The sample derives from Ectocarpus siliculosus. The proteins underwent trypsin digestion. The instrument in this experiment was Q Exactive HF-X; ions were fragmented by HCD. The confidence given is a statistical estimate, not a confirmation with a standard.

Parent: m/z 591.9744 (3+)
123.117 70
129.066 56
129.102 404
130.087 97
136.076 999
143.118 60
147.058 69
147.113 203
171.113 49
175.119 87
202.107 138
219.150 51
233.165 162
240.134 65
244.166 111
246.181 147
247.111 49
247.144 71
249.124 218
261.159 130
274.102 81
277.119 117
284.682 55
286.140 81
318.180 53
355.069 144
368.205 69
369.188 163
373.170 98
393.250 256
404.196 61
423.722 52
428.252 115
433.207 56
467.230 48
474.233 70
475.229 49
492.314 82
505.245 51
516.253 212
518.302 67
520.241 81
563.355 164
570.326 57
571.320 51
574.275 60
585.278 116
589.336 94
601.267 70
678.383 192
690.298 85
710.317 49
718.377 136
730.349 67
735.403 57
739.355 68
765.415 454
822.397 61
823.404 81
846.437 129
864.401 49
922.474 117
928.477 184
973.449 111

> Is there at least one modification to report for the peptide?
No, none to report.

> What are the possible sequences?
FEKLAEQYSDAVFVK
Confidence in the match: very high

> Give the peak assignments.
136.076: imm Y, 765.415: y7, 129.102: y1-H2O, 393.250: y3, 249.124: a2, 147.113: y1, 678.383: y6, 928.477: y8, 563.355: y5, 246.181: y2, 718.377: b6, 846.437: b7, 277.119: b2, 373.170: int(SDAV), 130.087: y1-NH3, 589.336: b5, 492.314: y4, 274.102: int(SDA), 286.140: int(DAV), 247.144: int(VF), 518.302: b4, 143.118: int(AV-CO), 433.207: int(DAVF), 318.180: int(AVF), 423.722: b7 2+, 219.150: int(VF-CO), 571.320: b5-H2O, 171.113: int(AV)

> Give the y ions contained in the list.
y1, y2, y3, y4, y5, y6, y7 and y8.

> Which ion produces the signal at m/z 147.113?
Ion: y1. m/z: 147.113. Corresponds to the last residue (K), charge 1+.